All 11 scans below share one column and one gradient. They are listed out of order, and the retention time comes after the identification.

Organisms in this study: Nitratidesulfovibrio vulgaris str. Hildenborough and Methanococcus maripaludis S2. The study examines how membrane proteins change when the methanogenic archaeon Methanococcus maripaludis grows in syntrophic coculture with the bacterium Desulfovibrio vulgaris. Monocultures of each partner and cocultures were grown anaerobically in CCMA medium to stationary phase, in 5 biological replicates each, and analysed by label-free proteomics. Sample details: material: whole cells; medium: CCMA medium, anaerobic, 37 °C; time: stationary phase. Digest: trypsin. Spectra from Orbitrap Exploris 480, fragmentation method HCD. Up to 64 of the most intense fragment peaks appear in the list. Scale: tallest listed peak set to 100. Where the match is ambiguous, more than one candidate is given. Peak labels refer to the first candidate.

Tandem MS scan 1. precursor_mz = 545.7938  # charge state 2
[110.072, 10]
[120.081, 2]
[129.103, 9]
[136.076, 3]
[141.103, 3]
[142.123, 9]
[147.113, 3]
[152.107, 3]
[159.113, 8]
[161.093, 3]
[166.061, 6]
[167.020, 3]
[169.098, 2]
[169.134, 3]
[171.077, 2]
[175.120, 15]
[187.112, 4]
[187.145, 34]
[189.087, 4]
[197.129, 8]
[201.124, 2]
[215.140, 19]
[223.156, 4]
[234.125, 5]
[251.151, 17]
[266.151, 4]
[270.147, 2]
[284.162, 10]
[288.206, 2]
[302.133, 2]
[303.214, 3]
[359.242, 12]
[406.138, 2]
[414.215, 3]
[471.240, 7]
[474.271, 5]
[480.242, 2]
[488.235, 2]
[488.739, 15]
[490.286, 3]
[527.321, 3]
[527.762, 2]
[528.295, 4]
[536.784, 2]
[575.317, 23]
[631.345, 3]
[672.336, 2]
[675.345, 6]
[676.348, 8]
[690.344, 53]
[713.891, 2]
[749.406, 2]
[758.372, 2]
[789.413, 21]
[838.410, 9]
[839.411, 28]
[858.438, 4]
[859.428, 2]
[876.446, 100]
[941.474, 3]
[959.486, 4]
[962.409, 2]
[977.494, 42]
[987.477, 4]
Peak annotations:
175.120 y1
288.206 y2
359.242 y3
474.271 y4
575.317 y5
690.344 y6
789.413 y7
876.446 y8
977.494 y9
215.140 b2
672.336 y6-H2O
858.438 y8-H2O
959.486 y9-H2O
480.242 y9-H2O(2+)
197.129 b2-H2O
284.162 b3-H2O
187.145 a2
536.784 prec-H2O(2+)
161.093 internal TS-CO
171.077 internal TS-H2O
189.087 internal TS
First choice: ITSVDTDALR
Posterior probability: 0.99
RT: 18.3 min

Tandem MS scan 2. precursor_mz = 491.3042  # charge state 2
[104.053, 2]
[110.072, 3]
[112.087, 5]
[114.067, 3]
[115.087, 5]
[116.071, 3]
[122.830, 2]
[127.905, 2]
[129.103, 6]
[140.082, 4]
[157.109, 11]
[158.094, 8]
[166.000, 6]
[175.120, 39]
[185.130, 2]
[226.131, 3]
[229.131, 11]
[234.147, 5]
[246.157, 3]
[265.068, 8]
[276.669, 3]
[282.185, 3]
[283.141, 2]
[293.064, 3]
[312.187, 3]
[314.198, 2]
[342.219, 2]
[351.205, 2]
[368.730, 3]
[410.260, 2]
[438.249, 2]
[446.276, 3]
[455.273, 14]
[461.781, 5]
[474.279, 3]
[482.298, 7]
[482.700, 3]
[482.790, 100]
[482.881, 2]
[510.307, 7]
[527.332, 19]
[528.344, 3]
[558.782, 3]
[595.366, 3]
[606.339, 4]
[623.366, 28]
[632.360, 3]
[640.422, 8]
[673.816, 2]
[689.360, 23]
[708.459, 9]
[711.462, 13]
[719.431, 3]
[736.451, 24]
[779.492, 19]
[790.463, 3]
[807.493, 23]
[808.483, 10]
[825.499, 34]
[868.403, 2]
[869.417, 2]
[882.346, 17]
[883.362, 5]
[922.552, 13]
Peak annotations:
175.120 y1
246.157 y2
527.332 y5
640.422 y6
711.462 y7
825.499 y8
455.273 b4
276.669 b5(2+)
623.366 b6
312.187 b6(2+)
736.451 b7
368.730 b7(2+)
807.493 b8
157.109 y1-H2O
158.094 y1-NH3
229.131 y2-NH3
342.219 y3-NH3
510.307 y5-NH3
808.483 y8-NH3
438.249 b4-NH3
606.339 b6-NH3
719.431 b7-NH3
790.463 b8-NH3
314.198 a3
708.459 a7
779.492 a8
482.298 prec-H2O(2+)
482.790 prec-NH3(2+)
185.130 internal AL
282.185 internal ALP
112.087 imm R-NH3
First choice: RNALPALAR
Posterior probability: 0.99
RT: 14.7 min

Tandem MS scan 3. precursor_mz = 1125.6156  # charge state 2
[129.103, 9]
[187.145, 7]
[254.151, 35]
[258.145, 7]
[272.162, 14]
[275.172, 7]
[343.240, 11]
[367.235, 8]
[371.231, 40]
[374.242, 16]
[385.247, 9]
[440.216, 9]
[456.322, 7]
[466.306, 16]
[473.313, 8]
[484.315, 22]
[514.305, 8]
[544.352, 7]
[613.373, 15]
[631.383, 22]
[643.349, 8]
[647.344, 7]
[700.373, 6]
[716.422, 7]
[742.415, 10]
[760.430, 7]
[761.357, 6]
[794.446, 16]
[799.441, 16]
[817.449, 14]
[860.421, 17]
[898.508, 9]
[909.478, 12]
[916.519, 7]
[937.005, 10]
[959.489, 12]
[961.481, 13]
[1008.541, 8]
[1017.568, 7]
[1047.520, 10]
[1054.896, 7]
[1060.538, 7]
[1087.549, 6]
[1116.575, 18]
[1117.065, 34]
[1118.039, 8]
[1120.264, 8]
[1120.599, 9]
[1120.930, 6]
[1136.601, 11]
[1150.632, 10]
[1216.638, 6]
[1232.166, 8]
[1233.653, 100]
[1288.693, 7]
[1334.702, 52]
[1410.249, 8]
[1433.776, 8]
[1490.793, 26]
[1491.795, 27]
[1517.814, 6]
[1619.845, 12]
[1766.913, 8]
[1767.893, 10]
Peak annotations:
275.172 y2
374.242 y3
473.313 y4
544.352 y5
794.446 y7
909.478 y8
1008.541 y9
1136.601 y11
1233.653 y12
1334.702 y13
1433.776 y14
1490.793 y15
1766.913 y17
272.162 b3
371.231 b4
484.315 b5
631.383 b6
760.430 b7
817.449 b8
916.519 b9
1017.568 b10
1619.845 b16
129.103 y1-H2O
258.145 y2-NH3
1216.638 y12-NH3
254.151 b3-H2O
466.306 b5-H2O
613.373 b6-H2O
742.415 b7-H2O
799.441 b8-H2O
898.508 b9-H2O
456.322 a5
440.216 internal PGAVD
1491.795 y15 isotope
First choice: ATVVLFEGVTPGAVDYSAVVQK
Posterior probability: 0.99
RT: 38.3 min

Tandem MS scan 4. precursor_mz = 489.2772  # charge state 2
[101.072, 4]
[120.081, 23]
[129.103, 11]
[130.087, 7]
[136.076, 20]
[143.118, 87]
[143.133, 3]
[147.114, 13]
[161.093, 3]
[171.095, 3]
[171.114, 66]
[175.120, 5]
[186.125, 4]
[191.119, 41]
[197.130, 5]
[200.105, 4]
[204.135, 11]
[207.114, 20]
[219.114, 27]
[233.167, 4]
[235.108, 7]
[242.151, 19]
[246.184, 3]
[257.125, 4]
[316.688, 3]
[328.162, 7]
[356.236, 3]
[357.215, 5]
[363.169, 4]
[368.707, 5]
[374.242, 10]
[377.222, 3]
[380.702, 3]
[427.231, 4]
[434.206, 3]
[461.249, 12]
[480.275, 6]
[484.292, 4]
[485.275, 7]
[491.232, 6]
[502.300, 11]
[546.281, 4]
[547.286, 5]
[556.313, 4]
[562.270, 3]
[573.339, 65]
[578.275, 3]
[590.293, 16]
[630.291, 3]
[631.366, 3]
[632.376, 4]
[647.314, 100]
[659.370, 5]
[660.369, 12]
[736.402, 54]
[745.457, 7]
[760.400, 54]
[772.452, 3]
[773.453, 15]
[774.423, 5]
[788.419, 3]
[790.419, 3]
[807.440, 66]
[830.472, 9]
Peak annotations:
147.114 y1
246.184 y2
374.242 y3
502.300 y4
573.339 y5
736.402 y6
368.707 y6(2+)
807.440 y7
171.114 b2
242.151 b3
129.103 y1-H2O
130.087 y1-NH3
357.215 y3-NH3
484.292 y4-H2O
485.275 y4-NH3
556.313 y5-NH3
790.419 y7-NH3
143.118 a2
480.275 prec-H2O(2+)
200.105 internal AQ
207.114 internal AY-CO
235.108 internal AY
257.125 internal QQ
328.162 internal AQQ
363.169 internal YAQ
427.231 internal AQQV
434.206 internal AYAQ
101.072 imm Q
136.076 imm Y
First choice: GLAYAQQVK
Posterior probability: 0.99
Looks chimeric with: AFIGESQAR/2 at m/z 489.76, with y1 175.120, b2 219.114, y4 461.249, y5 590.293, y6 647.314, y7 760.400
RT: 14.6 min

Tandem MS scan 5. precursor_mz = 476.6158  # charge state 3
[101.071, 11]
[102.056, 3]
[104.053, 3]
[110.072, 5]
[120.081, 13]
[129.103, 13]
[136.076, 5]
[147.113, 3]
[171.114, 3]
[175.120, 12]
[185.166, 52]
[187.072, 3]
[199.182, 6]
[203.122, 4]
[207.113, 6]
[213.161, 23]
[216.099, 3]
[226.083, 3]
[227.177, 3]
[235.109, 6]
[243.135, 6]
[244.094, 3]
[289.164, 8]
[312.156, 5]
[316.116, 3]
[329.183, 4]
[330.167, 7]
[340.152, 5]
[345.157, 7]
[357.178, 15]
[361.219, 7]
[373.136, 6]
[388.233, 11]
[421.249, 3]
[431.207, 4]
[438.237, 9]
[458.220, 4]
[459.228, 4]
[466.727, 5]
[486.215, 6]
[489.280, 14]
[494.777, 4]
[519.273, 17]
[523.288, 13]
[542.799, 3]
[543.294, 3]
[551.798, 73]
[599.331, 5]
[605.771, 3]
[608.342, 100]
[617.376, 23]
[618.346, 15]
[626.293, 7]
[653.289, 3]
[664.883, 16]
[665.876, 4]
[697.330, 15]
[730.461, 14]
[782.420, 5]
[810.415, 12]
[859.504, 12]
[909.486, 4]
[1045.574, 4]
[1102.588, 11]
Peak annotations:
175.120 y1
361.219 y3
489.280 y4
617.376 y5
730.461 y6
859.504 y7
494.777 y8(2+)
1045.574 y9
523.288 y9(2+)
1102.588 y10
551.798 y10(2+)
608.342 y11(2+)
664.883 y12(2+)
213.161 b2
421.249 y7-H2O(2+)
542.799 y10-H2O(2+)
599.331 y11-H2O(2+)
185.166 a2
171.114 internal LG
187.072 internal GE
199.182 internal LL-CO
216.099 internal QS
226.083 internal GGE-H2O
227.177 internal LL
243.135 internal EI
244.094 internal GGE
316.116 internal GEE
357.178 internal LGGE
373.136 internal GGEE
101.071 imm Q
102.056 imm E
First choice: VLLGGEEIKQSVR
Posterior probability: 0.99
Looks chimeric with: EARPGDAIVMVGGR/3 at m/z 476.59, with y3 289.164, y4 388.233, y5 519.273, y6 618.346, b6 626.293, b7 697.330, b8 810.415, b9 909.486
RT: 20.1 min

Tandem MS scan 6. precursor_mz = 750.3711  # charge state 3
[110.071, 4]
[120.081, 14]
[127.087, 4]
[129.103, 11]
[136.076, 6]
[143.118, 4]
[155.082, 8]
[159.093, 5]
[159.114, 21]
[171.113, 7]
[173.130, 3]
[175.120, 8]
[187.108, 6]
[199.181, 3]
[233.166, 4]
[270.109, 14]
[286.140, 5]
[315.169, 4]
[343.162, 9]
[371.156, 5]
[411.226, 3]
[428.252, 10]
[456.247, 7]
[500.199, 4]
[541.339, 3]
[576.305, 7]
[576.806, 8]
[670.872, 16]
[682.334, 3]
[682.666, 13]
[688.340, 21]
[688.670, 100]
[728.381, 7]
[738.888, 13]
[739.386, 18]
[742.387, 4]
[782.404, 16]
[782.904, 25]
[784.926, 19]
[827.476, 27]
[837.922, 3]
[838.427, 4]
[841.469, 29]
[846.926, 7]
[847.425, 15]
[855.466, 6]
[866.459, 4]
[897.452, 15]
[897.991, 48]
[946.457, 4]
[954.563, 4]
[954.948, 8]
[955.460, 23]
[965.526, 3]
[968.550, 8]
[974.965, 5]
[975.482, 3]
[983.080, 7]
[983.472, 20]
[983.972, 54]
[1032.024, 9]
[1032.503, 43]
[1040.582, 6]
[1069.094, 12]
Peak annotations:
175.120 y1
576.305 y9(2+)
738.888 y12(2+)
782.404 y13(2+)
846.926 y14(2+)
897.452 y15(2+)
688.340 y18(3+)
187.108 b2
983.472 b10
837.922 y14-H2O(2+)
946.457 y16-NH3(2+)
974.965 y17-NH3(2+)
159.114 a2
120.081 imm F
159.093 imm W
576.806 y9(2+) isotope
739.386 y12(2+) isotope
782.904 y13(2+) isotope
838.427 y14-H2O(2+) isotope
First choice: SVPGDTESPLDELAWSFSRR
Posterior probability: 0.99
Looks chimeric with: LGDGLLILDERLDPGSLNALR/3 at m/z 750.76, with b2 171.113, b3 286.140, b4 343.162, b5 456.247, y8 827.476
RT: 42.0 min

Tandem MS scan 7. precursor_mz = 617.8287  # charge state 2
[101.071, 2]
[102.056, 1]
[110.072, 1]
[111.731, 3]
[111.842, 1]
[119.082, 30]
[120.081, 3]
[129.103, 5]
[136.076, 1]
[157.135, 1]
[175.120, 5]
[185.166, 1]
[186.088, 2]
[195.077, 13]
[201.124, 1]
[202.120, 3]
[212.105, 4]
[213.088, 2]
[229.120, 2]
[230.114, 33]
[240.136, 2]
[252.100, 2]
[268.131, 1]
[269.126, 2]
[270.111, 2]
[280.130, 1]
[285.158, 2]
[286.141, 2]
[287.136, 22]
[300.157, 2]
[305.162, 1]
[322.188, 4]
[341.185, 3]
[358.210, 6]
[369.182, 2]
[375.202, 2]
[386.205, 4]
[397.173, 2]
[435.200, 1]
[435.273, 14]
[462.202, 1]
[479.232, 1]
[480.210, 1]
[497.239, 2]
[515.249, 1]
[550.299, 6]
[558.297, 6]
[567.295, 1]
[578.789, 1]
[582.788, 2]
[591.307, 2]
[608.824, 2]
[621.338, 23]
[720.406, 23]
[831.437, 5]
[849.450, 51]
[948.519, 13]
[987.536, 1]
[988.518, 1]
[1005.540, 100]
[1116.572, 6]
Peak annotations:
175.120 y1
322.188 y2
435.273 y3
550.299 y4
621.338 y5
720.406 y6
849.450 y7
948.519 y8
1005.540 y9
230.114 b2
287.136 b3
386.205 b4
515.249 b5
305.162 y2-NH3
831.437 y7-H2O
987.536 y9-H2O
988.518 y9-NH3
1116.572 y10-NH3
558.297 y10-H2O(2+)
212.105 b2-H2O
213.088 b2-NH3
269.126 b3-H2O
270.111 b3-NH3
369.182 b4-NH3
497.239 b5-H2O
202.120 a2
358.210 a4
608.824 prec-H2O(2+)
186.088 internal QG
201.124 internal VE-CO
229.120 internal VE
268.131 internal GVE-H2O
285.158 internal QGV
286.141 internal GVE
300.157 internal EVA
101.071 imm Q
102.056 imm E
120.081 imm F
First choice: TQGVEVADIFR
Posterior probability: 0.99
RT: 31.6 min

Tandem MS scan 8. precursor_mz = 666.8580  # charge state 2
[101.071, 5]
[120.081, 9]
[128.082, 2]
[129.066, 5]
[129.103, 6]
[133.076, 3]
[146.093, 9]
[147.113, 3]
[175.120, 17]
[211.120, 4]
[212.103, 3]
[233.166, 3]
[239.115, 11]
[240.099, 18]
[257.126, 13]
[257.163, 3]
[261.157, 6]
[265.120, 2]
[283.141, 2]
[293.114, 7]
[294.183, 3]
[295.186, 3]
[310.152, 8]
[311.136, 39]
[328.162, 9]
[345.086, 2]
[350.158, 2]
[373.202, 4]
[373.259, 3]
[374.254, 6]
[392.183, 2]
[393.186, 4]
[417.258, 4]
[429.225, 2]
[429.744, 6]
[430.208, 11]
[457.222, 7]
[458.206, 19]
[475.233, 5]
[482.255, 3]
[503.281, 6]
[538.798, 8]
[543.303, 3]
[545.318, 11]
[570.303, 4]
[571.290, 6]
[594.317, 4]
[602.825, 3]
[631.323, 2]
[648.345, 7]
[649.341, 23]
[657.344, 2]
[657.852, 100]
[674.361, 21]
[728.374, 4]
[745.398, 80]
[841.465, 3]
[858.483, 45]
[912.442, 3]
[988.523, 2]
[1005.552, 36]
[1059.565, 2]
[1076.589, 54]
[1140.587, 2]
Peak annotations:
175.120 y1
417.258 y3
545.318 y4
674.361 y5
745.398 y6
373.202 y6(2+)
858.483 y7
429.744 y7(2+)
1005.552 y8
503.281 y8(2+)
1076.589 y9
538.798 y9(2+)
602.825 y10(2+)
257.126 b2
328.162 b3
475.233 b4
728.374 y6-NH3
988.523 y8-NH3
1059.565 y9-NH3
594.317 y10-NH3(2+)
239.115 b2-H2O
240.099 b2-NH3
310.152 b3-H2O
311.136 b3-NH3
457.222 b4-H2O
458.206 b4-NH3
570.303 b5-H2O
571.290 b5-NH3
1140.587 b10-H2O
101.071 a1
657.852 prec-H2O(2+)
120.081 imm F
First choice: QQAFIAEQNKR
Posterior probability: 0.99
RT: 11.1 min

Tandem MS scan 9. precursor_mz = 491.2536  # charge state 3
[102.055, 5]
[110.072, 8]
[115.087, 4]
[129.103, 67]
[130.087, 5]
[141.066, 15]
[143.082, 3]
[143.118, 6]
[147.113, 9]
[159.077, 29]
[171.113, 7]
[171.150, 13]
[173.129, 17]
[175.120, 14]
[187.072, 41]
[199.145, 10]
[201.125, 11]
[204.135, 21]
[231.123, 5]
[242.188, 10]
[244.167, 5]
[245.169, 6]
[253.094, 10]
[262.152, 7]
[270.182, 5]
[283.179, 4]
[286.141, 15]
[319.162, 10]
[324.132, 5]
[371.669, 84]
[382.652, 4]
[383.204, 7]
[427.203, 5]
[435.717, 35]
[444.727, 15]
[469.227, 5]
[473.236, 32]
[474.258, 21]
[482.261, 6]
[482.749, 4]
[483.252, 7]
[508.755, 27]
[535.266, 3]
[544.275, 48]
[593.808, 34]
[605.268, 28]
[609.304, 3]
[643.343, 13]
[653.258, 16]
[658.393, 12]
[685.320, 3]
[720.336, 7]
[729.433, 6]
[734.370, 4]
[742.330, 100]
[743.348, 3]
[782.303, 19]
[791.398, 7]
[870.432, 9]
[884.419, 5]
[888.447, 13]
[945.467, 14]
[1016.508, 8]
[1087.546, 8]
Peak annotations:
147.113 y1
204.135 y2
319.162 y3
734.370 y7
791.398 y8
888.447 y9
444.727 y9(2+)
945.467 y10
473.236 y10(2+)
1016.508 y11
508.755 y11(2+)
1087.546 y12
544.275 y12(2+)
593.808 y13(2+)
643.343 y14(2+)
187.072 b2
286.141 b3
129.103 y1-H2O
130.087 y1-NH3
870.432 y9-H2O
435.717 y9-H2O(2+)
535.266 y12-H2O(2+)
159.077 a2
115.087 internal AA-CO
143.082 internal AA
143.118 internal VA-CO
171.113 internal VA
171.150 internal VV-CO
199.145 internal VV
270.182 internal VVA
283.179 internal PGK
102.055 imm E
First choice: GEVVAAGPGKTADDGK
Posterior probability: 0.99
RT: 8.5 min

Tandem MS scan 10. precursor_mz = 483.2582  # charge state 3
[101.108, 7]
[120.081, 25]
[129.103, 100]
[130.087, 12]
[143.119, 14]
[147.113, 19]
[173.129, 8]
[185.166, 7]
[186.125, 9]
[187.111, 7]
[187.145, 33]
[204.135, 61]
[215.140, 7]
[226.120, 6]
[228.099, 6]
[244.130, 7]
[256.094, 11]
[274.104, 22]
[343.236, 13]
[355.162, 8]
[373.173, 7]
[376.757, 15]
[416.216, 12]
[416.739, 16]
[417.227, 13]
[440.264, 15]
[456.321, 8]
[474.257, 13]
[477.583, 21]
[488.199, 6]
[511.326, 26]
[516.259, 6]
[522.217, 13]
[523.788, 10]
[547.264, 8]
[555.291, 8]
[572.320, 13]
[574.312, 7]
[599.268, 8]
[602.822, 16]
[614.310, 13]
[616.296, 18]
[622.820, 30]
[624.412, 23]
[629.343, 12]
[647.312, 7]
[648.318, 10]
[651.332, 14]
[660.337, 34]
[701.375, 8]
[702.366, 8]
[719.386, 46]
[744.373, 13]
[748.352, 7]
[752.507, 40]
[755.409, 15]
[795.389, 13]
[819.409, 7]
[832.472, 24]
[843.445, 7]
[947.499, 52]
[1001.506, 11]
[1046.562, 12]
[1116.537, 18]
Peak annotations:
147.113 y1
204.135 y2
416.216 y4
572.320 y5
719.386 y6
832.472 y7
416.739 y7(2+)
947.499 y8
474.257 y8(2+)
1046.562 y9
523.788 y9(2+)
574.312 y10(2+)
602.822 y11(2+)
660.337 y12(2+)
244.130 b2
616.296 b6
622.820 b11(2+)
651.332 b12(2+)
129.103 y1-H2O
130.087 y1-NH3
186.125 y2-H2O
187.111 y2-NH3
555.291 y5-NH3
701.375 y6-H2O
702.366 y6-NH3
226.120 b2-H2O
599.268 b6-NH3
614.310 b11-NH3(2+)
101.108 a1
477.583 prec-NH3(3+)
256.094 internal DGT-H2O
274.104 internal DGT
373.173 internal DGTV
516.259 internal FRPD
120.081 imm F
First choice: KDGTVDIFRPDGK
Posterior probability: 0.99
Looks chimeric with: TIKLPAPVK/2 at m/z 483.82, with b2 215.140, b3 343.236, b4 456.321, y5 511.326, b6 624.412, y7 752.507
RT: 18.0 min

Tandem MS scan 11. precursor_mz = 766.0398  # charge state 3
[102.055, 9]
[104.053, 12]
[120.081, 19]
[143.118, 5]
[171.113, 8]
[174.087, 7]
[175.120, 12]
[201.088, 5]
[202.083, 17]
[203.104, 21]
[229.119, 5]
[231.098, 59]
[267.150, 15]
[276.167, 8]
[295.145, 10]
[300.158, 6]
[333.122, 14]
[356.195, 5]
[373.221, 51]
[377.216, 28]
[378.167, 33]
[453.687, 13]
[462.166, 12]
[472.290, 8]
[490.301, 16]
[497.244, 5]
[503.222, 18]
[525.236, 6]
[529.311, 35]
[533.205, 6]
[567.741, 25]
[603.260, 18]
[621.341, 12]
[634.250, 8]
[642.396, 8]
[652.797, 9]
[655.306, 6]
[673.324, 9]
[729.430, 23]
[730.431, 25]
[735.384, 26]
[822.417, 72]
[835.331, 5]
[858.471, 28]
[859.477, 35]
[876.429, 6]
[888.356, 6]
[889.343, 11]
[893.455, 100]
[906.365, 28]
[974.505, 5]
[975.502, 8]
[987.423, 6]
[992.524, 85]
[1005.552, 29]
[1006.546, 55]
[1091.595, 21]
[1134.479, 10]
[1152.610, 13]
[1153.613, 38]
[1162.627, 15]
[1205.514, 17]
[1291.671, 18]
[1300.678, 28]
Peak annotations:
175.120 y1
276.167 y2
377.216 y3
490.301 y4
621.341 y5
735.384 y6
822.417 y7
893.455 y8
992.524 y9
1091.595 y10
1162.627 y11
1291.671 y12
202.083 b2
333.122 b3
462.166 b4
533.205 b5
634.250 b6
835.331 b8
906.365 b9
1134.479 b11
1205.514 b12
472.290 y4-H2O
876.429 y8-NH3
974.505 y9-H2O
975.502 y9-NH3
888.356 b9-H2O
889.343 b9-NH3
987.423 b10-H2O
174.087 a2
143.118 internal AV-CO
171.113 internal AV
201.088 internal EA
203.104 internal TT
229.119 internal VE
300.158 internal AVE
102.055 imm E
104.053 imm M
First choice: NSMEATSNAVEAVVASNMLTTR
Posterior probability: 0.99
Looks chimeric with: TEFFFESLGVPTR/2 at m/z 765.39, with b2 231.098, y3 373.221, b3 378.167, b4 525.236, y5 529.311, y6 642.396, y7 729.430, y8 858.471, y10 1152.610
RT: 41.5 min